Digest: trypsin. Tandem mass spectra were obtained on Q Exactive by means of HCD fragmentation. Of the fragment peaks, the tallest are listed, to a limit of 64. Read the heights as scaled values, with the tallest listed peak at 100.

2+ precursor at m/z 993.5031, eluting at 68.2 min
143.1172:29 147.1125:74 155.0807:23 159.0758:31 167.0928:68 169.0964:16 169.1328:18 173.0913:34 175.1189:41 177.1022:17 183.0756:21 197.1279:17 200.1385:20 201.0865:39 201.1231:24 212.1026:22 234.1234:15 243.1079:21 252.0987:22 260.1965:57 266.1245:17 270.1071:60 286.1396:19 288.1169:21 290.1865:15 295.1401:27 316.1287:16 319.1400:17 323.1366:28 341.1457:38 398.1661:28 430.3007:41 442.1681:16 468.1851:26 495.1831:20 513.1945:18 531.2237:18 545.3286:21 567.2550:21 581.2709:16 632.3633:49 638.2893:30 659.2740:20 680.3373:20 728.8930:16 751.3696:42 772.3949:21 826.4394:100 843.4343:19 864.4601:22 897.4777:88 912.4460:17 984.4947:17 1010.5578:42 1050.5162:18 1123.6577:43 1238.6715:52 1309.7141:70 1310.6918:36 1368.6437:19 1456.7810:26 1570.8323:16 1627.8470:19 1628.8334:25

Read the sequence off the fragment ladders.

With a charge of 2+, the precursor at m/z 993.5031 amounts to 1984.992 Da as a neutral molecule.

y series, read from the C-terminus, beginning at water plus a proton (19.018):
y1 147.1125: +128.0947 = K
y2 260.1965: +113.0840 = L/I
y4 430.3007: +170.1042 = perhaps A + V, or G + L/I (order unknown)
y5 545.3286: +115.0279 = D
y6 632.3633: +87.0347 = S
y7 826.4394: +194.0761 = H(+57.02)
y8 897.4777: +71.0383 = A
y9 1010.5578: +113.0801 = L/I
y10 1123.6577: +113.0999 = L/I
y11 1238.6715: +115.0138 = D
y12 1309.7141: +71.0426 = A
y13 1456.7810: +147.0669 = F
y14 1570.8323: +114.0513 = N
y15 1627.8470: +57.0147 = G
From the final y ion to the full peptide (MH+): 358.15 = residues not identified by this step

We read the b series from the N-terminus, starting from a proton (1.007):
b2 201.0865: +200.0792 = perhaps A + E (order unknown)
b3 288.1169: +87.0304 = S

From b 288.1169, y 1627.8470 and the neutral mass: 71.04 = A

The steps fix {200.0792}SAGNFADLLAH[+57.0215]SD{170.1042}LK, where a mass stands for residues that they leave open. Each L may be isoleucine.

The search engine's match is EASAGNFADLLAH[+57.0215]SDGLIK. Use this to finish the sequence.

The gap of 200.0792 is EA, calculated 200.080.
The gap of 170.1042 is GL, calculated 170.106.
Total: 1984.985 Da calculated, 1984.992 Da from the precursor.

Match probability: 0.90
Peak labels: 147.1125 -> y1+; 159.0758 -> AS internal; 173.0913 -> a2+; 183.0756 -> b2-H2O+; 201.0865 -> b2+; 243.1079 -> AGN internal; 260.1965 -> y2+; 266.1245 -> AH[+57.0215] internal; 270.1071 -> b3-H2O+; 286.1396 -> DGL internal; 288.1169 -> b3+; 319.1400 -> GNF internal; 341.1457 -> b4-H2O+; 398.1661 -> b5-H2O+; 430.3007 -> y4+; 468.1851 -> AH[+57.0215]SD internal; 513.1945 -> b6-NH3+; 545.3286 -> y5+; 632.3633 -> y6+; 659.2740 -> b7-H2O+; 728.8930 -> y13++; 826.4394 -> y7+; 897.4777 -> y8+; 984.4947 -> precursor-H2O++; 1010.5578 -> y9+; 1123.6577 -> y10+; 1238.6715 -> y11+; 1309.7141 -> y12+; 1456.7810 -> y13+; 1570.8323 -> y14+; 1627.8470 -> y15+